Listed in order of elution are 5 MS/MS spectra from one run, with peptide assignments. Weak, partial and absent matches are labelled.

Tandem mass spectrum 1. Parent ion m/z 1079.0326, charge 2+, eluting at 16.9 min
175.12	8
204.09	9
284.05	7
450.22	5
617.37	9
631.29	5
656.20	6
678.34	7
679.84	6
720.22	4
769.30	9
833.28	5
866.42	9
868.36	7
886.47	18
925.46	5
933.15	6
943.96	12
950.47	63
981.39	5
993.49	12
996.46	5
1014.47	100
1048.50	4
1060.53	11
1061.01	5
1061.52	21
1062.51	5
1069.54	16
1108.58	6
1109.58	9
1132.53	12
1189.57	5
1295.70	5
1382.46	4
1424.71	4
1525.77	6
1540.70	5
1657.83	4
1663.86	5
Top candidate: GIHGEHTESVGGVYDISNKR selected as M+2
Conf.: 60%
Also possible: nothing close
Fragment assignments:
y_1 175.12
y_5 617.37
y_10 1108.58
b_6 631.29
precursor-NH3++ 1069.54
y_10 13C 1109.58

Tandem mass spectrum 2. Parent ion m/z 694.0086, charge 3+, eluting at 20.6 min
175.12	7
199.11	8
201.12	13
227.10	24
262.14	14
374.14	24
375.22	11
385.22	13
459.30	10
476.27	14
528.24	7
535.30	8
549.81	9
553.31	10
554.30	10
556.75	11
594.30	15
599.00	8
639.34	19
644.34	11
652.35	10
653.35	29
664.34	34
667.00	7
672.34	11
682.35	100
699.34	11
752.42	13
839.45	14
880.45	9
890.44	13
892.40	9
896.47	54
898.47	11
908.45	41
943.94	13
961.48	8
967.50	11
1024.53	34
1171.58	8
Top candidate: unknown

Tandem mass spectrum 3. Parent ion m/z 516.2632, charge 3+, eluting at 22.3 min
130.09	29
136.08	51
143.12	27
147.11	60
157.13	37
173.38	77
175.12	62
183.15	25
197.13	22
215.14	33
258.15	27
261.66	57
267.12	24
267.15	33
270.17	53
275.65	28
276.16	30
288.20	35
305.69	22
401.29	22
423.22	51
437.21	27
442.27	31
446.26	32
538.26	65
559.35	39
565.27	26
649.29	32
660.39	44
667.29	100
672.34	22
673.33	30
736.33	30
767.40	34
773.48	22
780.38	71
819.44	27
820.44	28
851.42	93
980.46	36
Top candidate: PKNNLEALEDFEK
Conf.: 99%
Also possible: nothing close
Mass error: +0.2 ppm
Explained intensity: 43%
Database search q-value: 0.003
Fragment assignments:
y_1 147.11
y_2 276.16
y_3 423.22
y_4 538.26
y_5 667.29
y_6 780.38
y_7 851.42
y_8 980.46
b_7 767.40
y_1-NH3 130.09
y_2-H2O 258.15
y_5-H2O 649.29
b_4-NH3 437.21
b_5-NH3++ 275.65

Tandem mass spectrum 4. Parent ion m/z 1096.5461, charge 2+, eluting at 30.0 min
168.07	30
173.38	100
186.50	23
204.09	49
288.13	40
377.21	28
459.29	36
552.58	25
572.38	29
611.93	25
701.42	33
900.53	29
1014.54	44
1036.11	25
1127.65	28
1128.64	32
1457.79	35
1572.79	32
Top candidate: FSAVDTDGNGTINAQELGAALK
Conf.: 90%
Also possible: nothing close
Mass error: +0.9 ppm
Explained intensity: 42%
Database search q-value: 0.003
Fragment assignments:
y_5 459.29
y_6 572.38
y_7 701.42
y_9 900.53
y_10 1014.54
y_11 1127.65
b_3-H2O 288.13
y_11 13C 1128.64

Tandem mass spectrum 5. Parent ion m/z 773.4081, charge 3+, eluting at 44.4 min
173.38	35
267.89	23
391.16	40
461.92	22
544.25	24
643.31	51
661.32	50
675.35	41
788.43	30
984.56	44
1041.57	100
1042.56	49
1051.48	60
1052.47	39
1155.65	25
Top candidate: PEAYTVFQDLLGPVILDYHK
Conf.: 90%
Also possible: nothing close
Mass error: +1.3 ppm
Explained intensity: 70%
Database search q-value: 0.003
Fragment assignments:
y_5 675.35
y_6 788.43
y_8 984.56
y_9 1041.57
b_6 661.32
b_9 1051.48
b_5-H2O 544.25
b_6-H2O 643.31
int FQD 391.16

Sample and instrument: The digest was prepared with trypsin. The spectra come from LTQ Orbitrap Velos, and fragmentation was by HCD.